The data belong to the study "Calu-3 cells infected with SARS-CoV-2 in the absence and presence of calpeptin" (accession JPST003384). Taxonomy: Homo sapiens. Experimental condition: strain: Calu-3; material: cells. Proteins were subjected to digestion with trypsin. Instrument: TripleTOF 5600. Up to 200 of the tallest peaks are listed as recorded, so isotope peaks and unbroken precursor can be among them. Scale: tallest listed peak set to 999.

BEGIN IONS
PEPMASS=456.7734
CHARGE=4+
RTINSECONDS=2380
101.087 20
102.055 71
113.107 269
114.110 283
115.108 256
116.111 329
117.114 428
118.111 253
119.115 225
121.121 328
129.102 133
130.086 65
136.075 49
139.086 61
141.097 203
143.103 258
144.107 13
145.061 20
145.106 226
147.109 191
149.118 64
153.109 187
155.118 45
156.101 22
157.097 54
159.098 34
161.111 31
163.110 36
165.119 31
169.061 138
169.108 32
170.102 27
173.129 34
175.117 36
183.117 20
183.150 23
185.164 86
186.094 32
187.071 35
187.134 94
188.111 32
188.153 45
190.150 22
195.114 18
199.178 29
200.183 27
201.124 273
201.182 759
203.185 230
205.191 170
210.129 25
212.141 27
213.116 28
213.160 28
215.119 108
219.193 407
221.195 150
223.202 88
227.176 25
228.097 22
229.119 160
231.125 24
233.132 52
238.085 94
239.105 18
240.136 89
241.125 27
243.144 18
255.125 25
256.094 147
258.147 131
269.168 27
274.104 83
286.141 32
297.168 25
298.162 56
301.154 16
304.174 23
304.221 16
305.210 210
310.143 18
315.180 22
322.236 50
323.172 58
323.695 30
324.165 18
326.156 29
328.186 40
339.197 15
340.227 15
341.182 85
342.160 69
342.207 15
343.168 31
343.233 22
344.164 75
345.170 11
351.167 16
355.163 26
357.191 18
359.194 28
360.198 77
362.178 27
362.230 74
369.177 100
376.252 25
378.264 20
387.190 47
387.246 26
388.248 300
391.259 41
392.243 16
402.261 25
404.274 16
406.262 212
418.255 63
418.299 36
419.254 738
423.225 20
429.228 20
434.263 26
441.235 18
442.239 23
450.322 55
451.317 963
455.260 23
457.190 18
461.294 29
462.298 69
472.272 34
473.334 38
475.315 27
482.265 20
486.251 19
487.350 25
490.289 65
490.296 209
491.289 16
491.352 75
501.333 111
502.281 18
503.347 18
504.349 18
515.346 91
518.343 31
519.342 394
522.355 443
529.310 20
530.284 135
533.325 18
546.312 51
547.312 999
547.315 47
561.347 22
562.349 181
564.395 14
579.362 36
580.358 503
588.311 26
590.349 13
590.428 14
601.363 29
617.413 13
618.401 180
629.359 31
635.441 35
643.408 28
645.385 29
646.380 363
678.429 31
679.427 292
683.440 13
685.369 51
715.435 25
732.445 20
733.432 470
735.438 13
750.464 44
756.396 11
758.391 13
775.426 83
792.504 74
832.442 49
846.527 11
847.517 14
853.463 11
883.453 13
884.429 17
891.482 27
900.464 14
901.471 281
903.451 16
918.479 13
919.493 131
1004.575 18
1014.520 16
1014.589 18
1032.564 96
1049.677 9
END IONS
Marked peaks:
- 451.317: y1
- 580.358: y2
- 679.427: y3
- 792.504: y4
- 419.254: b1
- 490.296: b2
- 547.312: b3
- 646.380: b4
- 775.426: b5
- 832.442: b6
- 1032.564: b8
- 562.349: y2-H2O
- 388.248: y4-NH3^2+
- 472.272: b2-H2O
- 529.310: b3-H2O
- 530.284: b3-NH3
- 629.359: b4-NH3
- 758.391: b5-NH3
- 901.471: b7-H2O
- 391.259: a1
- 462.298: a2
- 240.136: int GSL-H2O
- 256.094: int EGS-H2O
- 258.147: int GSL
- 274.104: int EGS
- 286.141: int GVE
- 102.055: immonium E
- 305.210: cleaved tag
- 113.107: reporter
- 114.110: reporter
- 115.108: reporter
- 116.111: reporter
- 117.114: reporter
- 118.111: reporter
- 119.115: reporter
- 121.121: reporter
ID: (+304.21)-NAGVEGSLIVEK(+304.21) [99%]
Modified residues: an iTRAQ 8-plex tag on the N-terminus and an iTRAQ 8-plex tag on K12
Molecular formula: C66[13C]14H138N20[15N]2O25
Theoretical neutral mass: 1823.0614 Da
Intensity explained: 46%
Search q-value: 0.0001
Protein match: 60 kDa heat shock protein, mitochondrial (HSPD1, P10809)
Organism: Homo sapiens
Precursor neutral mass: 1823.064 Da
Order not shown by the fragments: S7-L8